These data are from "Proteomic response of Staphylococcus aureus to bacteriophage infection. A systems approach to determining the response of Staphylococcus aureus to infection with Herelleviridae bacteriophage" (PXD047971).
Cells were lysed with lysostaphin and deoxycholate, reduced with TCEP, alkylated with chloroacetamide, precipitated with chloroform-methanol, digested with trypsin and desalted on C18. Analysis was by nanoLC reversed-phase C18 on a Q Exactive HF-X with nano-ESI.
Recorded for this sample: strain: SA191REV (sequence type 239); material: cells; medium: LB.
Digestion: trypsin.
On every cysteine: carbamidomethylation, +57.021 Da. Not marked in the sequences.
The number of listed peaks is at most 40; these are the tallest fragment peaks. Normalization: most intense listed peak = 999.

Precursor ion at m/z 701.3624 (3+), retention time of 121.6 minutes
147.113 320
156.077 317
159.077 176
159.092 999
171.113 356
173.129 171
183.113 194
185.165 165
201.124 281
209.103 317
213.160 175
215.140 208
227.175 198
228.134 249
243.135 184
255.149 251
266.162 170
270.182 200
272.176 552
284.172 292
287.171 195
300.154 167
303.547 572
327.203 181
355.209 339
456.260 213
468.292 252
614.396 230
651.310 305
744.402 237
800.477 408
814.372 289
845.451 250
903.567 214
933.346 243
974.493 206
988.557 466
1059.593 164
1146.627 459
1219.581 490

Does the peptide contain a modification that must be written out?
No modification to report.

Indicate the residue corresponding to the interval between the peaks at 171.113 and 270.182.
The distance between the peaks is 99.069, which fits the residue mass of valine (V), 99.068.

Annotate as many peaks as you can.
147.113 [y1 +K], 284.172 [y2 +H], 355.209 [y3 +A], 468.292 [y4 +I], 744.402 [y6 +FE], 845.451 [y7 +T], 974.493 [y8 +E], 1219.581 [y11 +GGM], 171.113 [b2 +IG], 270.182 [b3 +V], 456.260 [b4 +W], 266.162 [y2-H2O], 228.134 [internal-GIG], 159.092 [imm(W)]

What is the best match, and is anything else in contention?
IGVWIGSGIGGMETFEIAHK [0.99]

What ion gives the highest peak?
m/z 159.092 is imm(W): the immonium ion of tryptophan.

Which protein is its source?
3-oxoacyl-[acyl-carrier-protein] synthase 2 (fabF, Q5TKS0), residues 95 to 114; the same sequence is also encoded elsewhere (other genes: 3).